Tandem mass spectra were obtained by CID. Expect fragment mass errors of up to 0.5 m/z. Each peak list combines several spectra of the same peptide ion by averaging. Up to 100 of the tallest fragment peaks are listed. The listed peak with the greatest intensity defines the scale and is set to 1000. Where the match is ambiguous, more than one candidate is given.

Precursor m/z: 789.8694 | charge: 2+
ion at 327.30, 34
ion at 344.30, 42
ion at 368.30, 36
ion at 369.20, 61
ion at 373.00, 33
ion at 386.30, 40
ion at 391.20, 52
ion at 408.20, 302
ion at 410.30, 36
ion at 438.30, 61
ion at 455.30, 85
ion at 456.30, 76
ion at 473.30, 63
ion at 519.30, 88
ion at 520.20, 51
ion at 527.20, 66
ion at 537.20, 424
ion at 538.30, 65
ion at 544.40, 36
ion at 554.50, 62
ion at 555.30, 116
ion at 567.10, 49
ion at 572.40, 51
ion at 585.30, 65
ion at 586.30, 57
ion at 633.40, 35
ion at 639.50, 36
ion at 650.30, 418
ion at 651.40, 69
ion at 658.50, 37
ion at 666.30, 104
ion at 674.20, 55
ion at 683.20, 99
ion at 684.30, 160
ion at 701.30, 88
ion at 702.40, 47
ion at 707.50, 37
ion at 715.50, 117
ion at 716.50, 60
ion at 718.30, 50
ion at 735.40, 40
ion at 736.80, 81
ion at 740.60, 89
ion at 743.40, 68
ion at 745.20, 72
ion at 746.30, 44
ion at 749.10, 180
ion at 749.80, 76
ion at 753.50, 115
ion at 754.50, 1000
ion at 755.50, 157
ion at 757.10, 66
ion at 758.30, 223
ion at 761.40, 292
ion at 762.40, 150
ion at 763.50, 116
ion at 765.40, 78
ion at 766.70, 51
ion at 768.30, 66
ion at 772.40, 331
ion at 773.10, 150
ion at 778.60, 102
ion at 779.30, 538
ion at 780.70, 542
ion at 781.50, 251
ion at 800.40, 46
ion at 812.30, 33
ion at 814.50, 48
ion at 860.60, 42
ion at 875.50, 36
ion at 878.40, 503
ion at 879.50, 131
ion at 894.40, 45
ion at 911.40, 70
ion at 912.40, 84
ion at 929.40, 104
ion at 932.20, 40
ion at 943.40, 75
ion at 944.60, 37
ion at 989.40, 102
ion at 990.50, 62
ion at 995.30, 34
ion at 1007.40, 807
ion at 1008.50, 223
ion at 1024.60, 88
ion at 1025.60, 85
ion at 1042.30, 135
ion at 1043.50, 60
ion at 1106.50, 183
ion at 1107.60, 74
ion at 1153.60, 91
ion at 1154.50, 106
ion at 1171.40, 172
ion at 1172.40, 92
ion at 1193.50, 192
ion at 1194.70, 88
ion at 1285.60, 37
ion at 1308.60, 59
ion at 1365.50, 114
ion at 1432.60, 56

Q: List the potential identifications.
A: VNGDSVEVEIENM[Oxidation]K, near certain

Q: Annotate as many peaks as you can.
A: {"408.20": "y3+", "537.20": "y4+", "650.30": "y5+", "779.30": "y6+", "878.40": "y7+", "1007.40": "y8+", "1106.50": "y9+", "1193.50": "y10+", "1308.60": "y11+", "1365.50": "y12+", "473.30": "b5+", "701.30": "b7+", "800.40": "b8+", "929.40": "b9+", "1171.40": "b11+", "1285.60": "b12+", "1432.60": "b13+", "391.20": "y3-NH3+", "761.40": "y6-H2O+", "989.40": "y8-H2O+", "369.20": "b4-NH3+", "555.30": "b6-NH3+", "684.30": "b7-NH3+", "911.40": "b9-H2O+", "912.40": "b9-NH3+", "1154.50": "b11-NH3+", "683.20": "b7-H2O+ or y12++", "780.70": "precursor-H2O++", "538.30": "y4+ iso1", "651.40": "y5+ iso1", "702.40": "b7+ iso1", "762.40": "y6-H2O+ iso1", "879.50": "y7+ iso1", "990.50": "y8-H2O+ iso1", "1008.50": "y8+ iso1", "1107.60": "y9+ iso1", "1172.40": "b11+ iso1", "1194.70": "y10+ iso1"}

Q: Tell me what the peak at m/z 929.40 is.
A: m/z 929.40, ion b9+, the first 9 residues (VNGDSVEVE), charge 1+.

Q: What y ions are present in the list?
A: y3, y4, y5, y6, y7, y8, y9, y10, y11 and y12.

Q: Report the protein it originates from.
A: Dihydrolipoyl dehydrogenase, mitochondrial (dld1, O00087), residues 286 to 299.

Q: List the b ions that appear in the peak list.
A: b5, b7, b8, b9, b11, b12 and b13.